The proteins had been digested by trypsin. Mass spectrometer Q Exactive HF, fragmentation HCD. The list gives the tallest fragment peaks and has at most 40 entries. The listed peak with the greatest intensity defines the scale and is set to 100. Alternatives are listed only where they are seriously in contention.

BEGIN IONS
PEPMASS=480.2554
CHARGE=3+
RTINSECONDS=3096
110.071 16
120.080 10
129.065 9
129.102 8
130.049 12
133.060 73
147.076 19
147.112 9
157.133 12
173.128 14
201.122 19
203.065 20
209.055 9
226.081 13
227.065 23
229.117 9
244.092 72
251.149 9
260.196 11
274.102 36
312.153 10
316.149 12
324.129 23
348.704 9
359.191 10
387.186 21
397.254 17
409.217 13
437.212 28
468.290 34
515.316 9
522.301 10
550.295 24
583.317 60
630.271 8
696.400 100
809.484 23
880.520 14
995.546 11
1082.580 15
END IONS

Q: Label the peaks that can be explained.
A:
  110.071 Imm-H
  129.102 y1-H2O
  147.112 y1
  173.128 internal-IS-CO
  201.122 internal-IS
  203.065 internal-SD
  226.081 b2-H2O
  227.065 b2-NH3
  229.117 internal-LD
  244.092 b2
  251.149 internal-HL
  260.196 y2
  274.102 internal-SDA
  316.149 internal-ISD
  324.129 internal-DAH
  348.704 y6++
  387.186 internal-ISDA
  397.254 y3
  437.212 internal-LDAH
  468.290 y4
  583.317 y5
  630.271 b6
  696.400 y6
  809.484 y7
  880.520 y8
  995.546 y9
  1082.580 y10

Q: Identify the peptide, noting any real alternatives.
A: DQISDAILDAHLK
Estimated confidence: 0.99

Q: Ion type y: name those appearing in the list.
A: y1, y2, y3, y4, y5, y6, y7, y8, y9 and y10.

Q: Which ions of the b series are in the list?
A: b2 and b6.

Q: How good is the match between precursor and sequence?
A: Since the calculated m/z is 480.2561, the error works out to -1.4 ppm.